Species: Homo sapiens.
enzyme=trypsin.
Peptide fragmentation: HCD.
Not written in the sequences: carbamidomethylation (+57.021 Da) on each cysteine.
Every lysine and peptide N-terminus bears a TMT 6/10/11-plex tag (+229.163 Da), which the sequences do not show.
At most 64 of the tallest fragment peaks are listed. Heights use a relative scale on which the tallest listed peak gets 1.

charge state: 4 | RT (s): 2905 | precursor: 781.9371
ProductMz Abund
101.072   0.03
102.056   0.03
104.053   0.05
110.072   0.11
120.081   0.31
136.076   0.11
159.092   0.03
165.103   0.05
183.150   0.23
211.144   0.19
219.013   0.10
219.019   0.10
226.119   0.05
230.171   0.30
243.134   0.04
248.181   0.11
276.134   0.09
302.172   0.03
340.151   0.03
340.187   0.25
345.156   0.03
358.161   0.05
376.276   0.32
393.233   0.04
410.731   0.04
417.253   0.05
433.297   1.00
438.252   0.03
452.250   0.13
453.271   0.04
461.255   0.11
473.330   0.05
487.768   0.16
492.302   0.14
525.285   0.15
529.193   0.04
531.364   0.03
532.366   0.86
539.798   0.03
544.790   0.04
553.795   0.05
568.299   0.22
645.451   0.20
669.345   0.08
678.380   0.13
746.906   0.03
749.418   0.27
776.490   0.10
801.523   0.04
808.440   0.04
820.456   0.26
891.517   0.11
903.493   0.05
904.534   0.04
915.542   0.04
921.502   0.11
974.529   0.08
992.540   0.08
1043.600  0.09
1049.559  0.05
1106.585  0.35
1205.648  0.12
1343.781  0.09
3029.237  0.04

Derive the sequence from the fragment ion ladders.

A neutral mass of 3123.719 Da follows from the precursor at m/z 781.9371 with charge 4+.

Stepping through the y ions from the C-terminus, beginning from water plus a proton (19.018):
y1 376.276: +357.258 = K(+229.16)
y2 433.297: +57.021 = G
y3 532.366: +99.069 = V
y4 645.451: +113.085 = L/I
y5 776.490: +131.039 = M
y6 891.517: +115.027 = D
y ion 1343.781: +452.264 = an unassigned stretch
Delta (MH+ - last y): 1780.95 = an unassigned stretch

b ladder (N-terminus first), start = proton (1.007):
b1 393.233: +392.226 = Y with the terminal +229.16
b2 492.302: +99.069 = V
b3 678.380: +186.078 = W
b4 749.418: +71.038 = A
b5 820.456: +71.038 = A
b6 921.502: +101.046 = T
b7 992.540: +71.038 = A
b8 1049.559: +57.019 = G
b9 1106.585: +57.026 = G
b10 1205.648: +99.063 = V

Given the precursor mass, the b ion at 1205.648 and the y ion at 1343.781 break bonds that are 576.30 apart: an unassigned stretch

What the steps support is YVWAATAGGV{576.30}{452.264}DMLVGK; they leave the rest open. L stands for leucine or isoleucine, which have the same mass.

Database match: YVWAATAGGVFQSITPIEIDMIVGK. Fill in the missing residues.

Gap 576.30 -> FQSIT (576.291)
Gap 452.264 -> PIEI (452.263)
Its calculated mass is 3123.708 Da, and the precursor gives 3123.719.

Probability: 99%
Ion assignments: 433.297 y2, 532.366 y3, 1106.585 b9, 376.276 y1, 120.081 Imm-F, 230.171 intact tag, 749.418 b4, 820.456 b5, 340.187 int. PIE, 183.150 int. PI-CO, 568.299 int. PIEID, 645.451 y4, 211.144 int. PI, 492.302 b2, 678.380 b3, 1205.648 b10, 136.076 Imm-Y, 921.502 b6, 891.517 y6, 776.490 y5, 1343.781 y10, 276.134 int. FQ, 974.529 b7-H2O, 992.540 b7, 104.053 Imm-M, 358.161 int. EID, 1049.559 b8, 903.493 b6-H2O, 453.271 int. PIEI, 393.233 b1, 243.134 int. IE, 302.172 int. SIT, 101.072 Imm-Q, 340.151 int. EID-H2O, 102.056 Imm-E, 159.092 Imm-W